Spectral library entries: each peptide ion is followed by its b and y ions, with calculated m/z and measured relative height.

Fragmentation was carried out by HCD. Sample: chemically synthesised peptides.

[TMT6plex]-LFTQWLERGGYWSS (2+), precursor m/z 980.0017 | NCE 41
106.0499 = 2 y(1)
193.0819 = 3 y(2)
343.2543 = 100 b(1)
379.1612 = 4 y(3)
490.3227 = 51 b(2)
591.3704 = 31 b(3)
719.4290 = 72 b(4)
812.3686 = 25 y(7)
905.5082 = 28 b(5)
941.4112 = 7 y(8)
1018.5923 = 15 b(6)
1054.4952 = 8 y(9)
1147.6349 = 10 b(7)
1240.5746 = 8 y(10)
1368.6332 = 5 y(11)
1469.6808 = 9 y(12)
1616.7493 = 5 y(13)

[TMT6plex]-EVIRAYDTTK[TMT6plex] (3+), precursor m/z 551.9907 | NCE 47
359.2128 = 78 b(1)
364.2368 = 22 b(4)^2
376.2757 = 55 y(1)
399.7554 = 4 b(5)^2
458.2812 = 100 b(2)
477.3234 = 34 y(2)
481.2870 = 5 b(6)^2
538.8005 = 41 b(7)^2
571.3653 = 35 b(3)
578.3711 = 45 y(3)
598.8455 = 3 y(8)^2
639.8482 = 1 b(9)^2
648.3797 = 4 y(9)^2
693.3980 = 17 y(4)
856.4614 = 7 y(5)
927.4985 = 6 y(6)
1076.5938 = 5 b(7)

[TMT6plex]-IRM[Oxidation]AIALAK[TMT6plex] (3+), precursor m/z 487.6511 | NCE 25
250.1813 = 14 b(2)^2
280.7021 = 9 y(3)^2
323.6990 = 17 b(3)^2
359.2176 = 7 b(4)^2
376.2757 = 41 y(1)
415.7596 = 32 b(5)^2
447.3128 = 100 y(2)
451.2782 = 36 b(6)^2
507.8202 = 49 b(7)^2
543.3387 = 24 b(8)^2
560.3969 = 45 y(3)
631.4340 = 61 y(4)
744.5181 = 6 y(5)
815.5552 = 14 y(6)
901.5491 = 5 b(6)

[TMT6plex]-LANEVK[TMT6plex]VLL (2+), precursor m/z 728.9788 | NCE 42
245.1860 = 4 y(2)
343.2543 = 92 b(1)
344.2544 = 13 y(3)
414.2914 = 66 b(2)
528.3343 = 35 b(3)
557.3552 = 98 b(6)^2
557.8553 = 64 y(8)^2
606.8895 = 42 b(7)^2
657.3769 = 100 b(4)
663.4315 = 14 b(8)^2
701.5123 = 36 y(4)
756.4453 = 54 b(5)
800.5807 = 19 y(5)
929.6233 = 9 y(6)
1043.6663 = 8 y(7)
1114.7034 = 16 y(8)

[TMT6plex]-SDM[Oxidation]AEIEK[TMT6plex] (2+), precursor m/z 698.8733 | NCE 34
317.2022 = 19 b(1)
376.2757 = 51 y(1)
432.2292 = 100 b(2)
505.3183 = 25 y(2)
579.2646 = 7 b(3)
618.4024 = 30 y(3)
650.3017 = 6 b(4)
747.4450 = 12 y(4)
779.3443 = 10 b(5)
818.4821 = 20 y(5)
892.4283 = 6 b(6)
965.5175 = 9 y(6)
1021.4709 = 6 b(7)

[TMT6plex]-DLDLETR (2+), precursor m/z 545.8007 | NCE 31
175.1190 = 18 y(1)
276.1666 = 100 y(2)
345.1971 = 12 b(1)
405.2092 = 1 y(3)
458.2812 = 4 b(2)
518.2933 = 58 y(4)
573.3082 = 76 b(3)
633.3203 = 3 y(5)
686.3922 = 19 b(4)
746.4043 = 12 y(6)
815.4348 = 76 b(5)
916.4825 = 8 b(6)

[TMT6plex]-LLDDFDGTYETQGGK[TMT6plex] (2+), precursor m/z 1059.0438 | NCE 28
343.2543 = 33 b(1)
376.2757 = 13 y(1)
433.2972 = 8 y(2)
456.3383 = 22 b(2)
490.3187 = 29 y(3)
571.3653 = 66 b(3)
618.3773 = 12 y(4)
686.3922 = 64 b(4)
719.4249 = 31 y(5)
833.4606 = 13 b(5)
848.4675 = 12 y(6)
948.4876 = 100 b(6)
1011.5308 = 9 y(7)
1106.5568 = 8 b(8)
1169.6000 = 80 y(9)
1269.6200 = 7 b(9)
1284.6270 = 11 y(10)
1398.6626 = 20 b(10)
1431.6953 = 41 y(11)
1499.7103 = 8 b(11)
1546.7223 = 18 y(12)

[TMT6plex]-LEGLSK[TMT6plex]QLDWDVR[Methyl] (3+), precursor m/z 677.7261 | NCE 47
189.1346 = 38 y(1)
288.2030 = 100 y(2)
343.2543 = 9 b(1)
403.2299 = 1 y(3)
472.2969 = 7 b(2)
529.3184 = 7 b(3)
543.8498 = 2 b(6)^2
589.3093 = 6 y(4)
607.8791 = 2 b(7)^2
642.4024 = 4 b(4)
721.9346 = 3 b(9)^2
729.4344 = 2 b(5)
872.4877 = 1 b(11)^2